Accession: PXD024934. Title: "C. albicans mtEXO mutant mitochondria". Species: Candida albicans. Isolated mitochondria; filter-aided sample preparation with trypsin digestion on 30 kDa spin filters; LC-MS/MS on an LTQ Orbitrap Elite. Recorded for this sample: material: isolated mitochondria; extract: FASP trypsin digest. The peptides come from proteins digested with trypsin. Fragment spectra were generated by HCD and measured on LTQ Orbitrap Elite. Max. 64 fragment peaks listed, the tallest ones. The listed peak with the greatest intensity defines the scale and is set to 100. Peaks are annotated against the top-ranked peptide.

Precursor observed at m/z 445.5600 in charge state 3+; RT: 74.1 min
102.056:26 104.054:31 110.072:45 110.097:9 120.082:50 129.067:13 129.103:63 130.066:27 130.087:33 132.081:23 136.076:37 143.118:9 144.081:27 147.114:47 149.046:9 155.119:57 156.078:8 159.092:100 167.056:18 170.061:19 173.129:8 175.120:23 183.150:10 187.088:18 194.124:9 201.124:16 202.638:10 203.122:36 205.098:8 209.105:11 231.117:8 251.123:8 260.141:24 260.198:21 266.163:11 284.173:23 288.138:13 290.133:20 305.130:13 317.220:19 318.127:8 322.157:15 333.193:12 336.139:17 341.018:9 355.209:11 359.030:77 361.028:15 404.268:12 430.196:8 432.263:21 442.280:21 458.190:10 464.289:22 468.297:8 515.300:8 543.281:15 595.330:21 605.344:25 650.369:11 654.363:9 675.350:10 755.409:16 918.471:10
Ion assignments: 104.054 = imm M, 110.072 = imm H, 129.103 = y1-H2O, 130.087 = y1-NH3, 136.076 = imm Y, 147.114 = y1, 159.092 = imm W, 203.122 = a2, 231.117 = b2, 266.163 = y2-H2O, 284.173 = y2, 355.209 = y3, 468.297 = y4, 654.363 = y6, 755.409 = y7, 918.471 = y8
Sequence: VMWYTADLAHK, 99%
Modifications: none | Chemical formula: C62H91N15O16S | Monoisotopic mass: 1333.6489 Da | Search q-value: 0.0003 | Source protein: Glutathione reductase (GLR1, Q59NQ5) | Position in protein: 87-97 | Taxon: Candida albicans | Order not fixed by the main ion series: V1-M2, A6-D7
Apparently also in the isolation window: IKEDGPVMFGLK [z=3] - 260.198 = y2, 317.220 = y3, 464.289 = y4, 543.281 = b5, 595.330 = y5